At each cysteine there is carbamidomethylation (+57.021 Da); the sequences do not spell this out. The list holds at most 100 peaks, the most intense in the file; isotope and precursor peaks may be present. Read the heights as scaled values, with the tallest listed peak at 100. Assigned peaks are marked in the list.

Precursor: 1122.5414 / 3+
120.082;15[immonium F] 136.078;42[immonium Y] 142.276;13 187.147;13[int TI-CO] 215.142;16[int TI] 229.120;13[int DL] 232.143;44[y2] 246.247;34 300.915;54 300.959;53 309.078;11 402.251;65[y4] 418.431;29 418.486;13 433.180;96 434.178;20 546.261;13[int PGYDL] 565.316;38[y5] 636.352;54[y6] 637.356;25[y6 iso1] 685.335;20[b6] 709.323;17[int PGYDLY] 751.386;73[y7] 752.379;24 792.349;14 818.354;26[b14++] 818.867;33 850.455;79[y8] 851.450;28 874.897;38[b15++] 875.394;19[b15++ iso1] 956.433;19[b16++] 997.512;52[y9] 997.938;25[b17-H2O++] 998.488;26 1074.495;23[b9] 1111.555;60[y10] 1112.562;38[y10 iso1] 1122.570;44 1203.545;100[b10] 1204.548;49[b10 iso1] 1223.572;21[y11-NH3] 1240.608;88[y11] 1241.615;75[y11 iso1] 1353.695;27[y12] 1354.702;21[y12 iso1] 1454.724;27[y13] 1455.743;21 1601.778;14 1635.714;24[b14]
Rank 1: ALFESHPYEEPGYDLYTIENFVDAYGLGR
Confidence in the match: 0.99
Monoisotopic mass: 3364.5564 Da | Explained intensity: 70% | Residues whose order the peaks leave open: A1-H6, P7-E9, P11-D14, G26-L27, G28-R29

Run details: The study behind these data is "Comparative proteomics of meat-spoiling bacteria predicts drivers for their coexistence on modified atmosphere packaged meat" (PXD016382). The protease used was trypsin. MS/MS on Q Exactive HF-X, fragmentation by HCD.